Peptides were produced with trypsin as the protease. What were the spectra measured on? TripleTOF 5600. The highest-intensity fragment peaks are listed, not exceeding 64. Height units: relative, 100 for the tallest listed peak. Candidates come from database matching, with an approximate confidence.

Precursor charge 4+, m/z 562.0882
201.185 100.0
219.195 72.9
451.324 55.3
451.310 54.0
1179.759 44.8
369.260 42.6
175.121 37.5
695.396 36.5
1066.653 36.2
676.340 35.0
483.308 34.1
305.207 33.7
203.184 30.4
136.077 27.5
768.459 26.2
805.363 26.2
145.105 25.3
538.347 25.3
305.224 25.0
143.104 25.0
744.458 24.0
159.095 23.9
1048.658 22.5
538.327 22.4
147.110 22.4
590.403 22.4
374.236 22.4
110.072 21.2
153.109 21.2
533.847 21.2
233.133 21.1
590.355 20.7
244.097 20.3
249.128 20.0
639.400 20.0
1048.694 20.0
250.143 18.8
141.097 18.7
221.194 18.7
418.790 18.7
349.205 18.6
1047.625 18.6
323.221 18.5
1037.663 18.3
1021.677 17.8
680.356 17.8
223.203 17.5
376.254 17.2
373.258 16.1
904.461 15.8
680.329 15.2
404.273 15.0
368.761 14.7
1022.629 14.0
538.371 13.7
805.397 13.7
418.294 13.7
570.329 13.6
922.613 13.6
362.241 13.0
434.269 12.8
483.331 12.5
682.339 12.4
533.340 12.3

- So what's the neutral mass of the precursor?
  Multiplying (m/z − 1.00728) by 4 gives a neutral mass of 2244.324 Da.

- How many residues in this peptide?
  Its length is 12 residues.

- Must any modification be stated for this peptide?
  Yes. Present: an iTRAQ 8-plex tag on the N-terminus, an iTRAQ 8-plex tag on K1 and an iTRAQ 8-plex tag on K12.

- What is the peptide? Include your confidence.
  - [+304.2054]-K[+304.2054]VETLLQDATSK[+304.2054], probability 99%

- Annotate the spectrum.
  369.260 -> b1^2; 418.790 -> b2^2; 451.324 -> y1; 483.308 -> b3^2; 533.847 -> b4^2; 538.347 -> y2; 590.355 -> y8^2; 639.400 -> y3; 768.459 -> b8^2; 1048.658 -> b4-H2O; 1066.653 -> b4; 1179.759 -> b5

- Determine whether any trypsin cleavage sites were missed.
  1 (after K1).

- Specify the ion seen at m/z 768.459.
  Identity of m/z 768.459: b8^2 - the first 8 residues (KVETLLQD), charge 2+.